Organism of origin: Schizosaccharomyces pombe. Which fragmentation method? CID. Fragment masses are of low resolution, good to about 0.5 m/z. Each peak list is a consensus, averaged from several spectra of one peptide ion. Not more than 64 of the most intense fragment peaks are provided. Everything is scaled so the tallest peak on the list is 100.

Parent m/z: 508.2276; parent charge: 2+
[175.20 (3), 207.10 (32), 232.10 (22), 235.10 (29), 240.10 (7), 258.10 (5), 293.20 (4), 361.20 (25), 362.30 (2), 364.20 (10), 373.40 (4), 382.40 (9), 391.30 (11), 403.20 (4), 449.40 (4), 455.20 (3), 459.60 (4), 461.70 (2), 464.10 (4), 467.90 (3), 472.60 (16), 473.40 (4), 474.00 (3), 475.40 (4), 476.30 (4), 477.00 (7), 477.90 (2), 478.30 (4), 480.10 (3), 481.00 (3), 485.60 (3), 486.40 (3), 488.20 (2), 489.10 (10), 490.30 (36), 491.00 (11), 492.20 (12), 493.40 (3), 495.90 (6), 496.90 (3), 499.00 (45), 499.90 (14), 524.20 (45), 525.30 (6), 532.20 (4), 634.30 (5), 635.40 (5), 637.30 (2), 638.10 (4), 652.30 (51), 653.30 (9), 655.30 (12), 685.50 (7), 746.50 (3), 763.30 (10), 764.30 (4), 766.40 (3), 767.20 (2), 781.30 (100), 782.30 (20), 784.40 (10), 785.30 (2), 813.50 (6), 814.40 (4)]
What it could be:
- AYEQYEGR	0.99
PTMs: none | Calculated mass: 1014.4407 Da | Matched intensity: 70% | Bonds covered: 7 of 7 | From protein: mRNA export protein mlo3 (mlo3, Q09330) | Position in protein: 112-119 | Organism: Schizosaccharomyces pombe
Fragment ions: y6+ at 781.30; y5+ at 652.30; y4+ at 524.20; prec-H2O++ at 499.00; a2+ at 207.10; b2+ at 235.10; y3+ at 361.20; y2+ at 232.10; y6+ isotope at 782.30; y7++ at 472.60; b4+ at 492.20; b5+ at 655.30; y6++ at 391.30; b3+ at 364.20; b6+ at 784.40; y6-H2O+ at 763.30; y6-H2O++ at 382.40; y5+ isotope at 653.30; y4+ isotope at 525.30; y5-H2O+ at 634.30; y1+ at 175.20; b4+ isotope at 493.40; b6+ isotope at 785.30; b5-H2O+ at 637.30; y3+ isotope at 362.30